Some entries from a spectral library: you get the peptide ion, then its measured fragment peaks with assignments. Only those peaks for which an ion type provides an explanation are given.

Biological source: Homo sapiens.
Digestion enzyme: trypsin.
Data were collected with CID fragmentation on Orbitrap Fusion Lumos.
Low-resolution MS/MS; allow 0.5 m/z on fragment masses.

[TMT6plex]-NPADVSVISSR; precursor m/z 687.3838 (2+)
316.2  15 a1 / 344.1  51 b1 / 441.1  5 b2 /
512.2  6 b3 / 627.2  85 b4 / 628.1  16 b4+i /
678.5  97 prec-H2O^2 / 726.3  12 b5 / 747.3  100 y7 /
748.3  17 y7+i / 813.3  7 b6 / 862.4  13 y8 /
912.4  13 b7 / 913.3  6 b7+i / 1025.4  12 b8 /
1030.4  88 y10 / 1031.5  32 y10+i
Match probability: 0.99

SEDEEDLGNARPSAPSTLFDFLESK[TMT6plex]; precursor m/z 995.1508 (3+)
376.2  35 y1 / 463.1  39 y2 / 592.2  79 y3 /
593.1  18 y3+i / 705.5  74 y4 / 792.5  15 y12^2 /
852.6  45 y5 / 884.6  100 y14^2 / 926.3  14 b18-H2O^2 /
935.3  35 b18^2 / 962.5  52 y15^2 / 967.3  46 y6 /
968.4  21 y6+i / 1008.8  14 b19^2 / 1054.8  15 y17^2 /
1060.3  18 b10 / 1066.7  27 b20^2 / 1083.5  59 y18^2 /
1114.4  30 y7 / 1115.3  15 y7+i / 1131.2  26 b21-H2O^2 or y19-H2O^2 /
1140.0  90 y19^2 or b21^2 / 1196.5  76 b22^2 / 1216.3  57 b11 /
1217.1  25 b11+i / 1252.2  17 b23-H2O^2 / 1261.2  54 b23^2 /
1304.6  42 b24^2 / 1471.6  40 b14
Match probability: 0.99